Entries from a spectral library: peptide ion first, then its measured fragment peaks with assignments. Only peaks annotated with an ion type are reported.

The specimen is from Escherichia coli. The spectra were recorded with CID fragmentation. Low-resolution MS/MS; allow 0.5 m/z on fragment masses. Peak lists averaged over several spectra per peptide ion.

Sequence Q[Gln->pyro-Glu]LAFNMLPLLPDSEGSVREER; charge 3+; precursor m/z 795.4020
304.20: 55 [y2]
524.90: 241 [y9^2]
557.20: 125 [b5]
631.00: 554 [y11^2]
687.80: 283 [y12^2]
688.30: 818 [y5 or b6]
697.20: 154 [y18^3]
721.00: 83 [y19^3]
744.00: 39 [y13^2]
777.20: 216 [b14^2]
832.40: 84 [y7]
848.90: 999 [y15^2 or b16^2]
914.60: 955 [y16^2]
971.40: 664 [y17^2]
1048.30: 155 [y9]
Probability correct: 0.99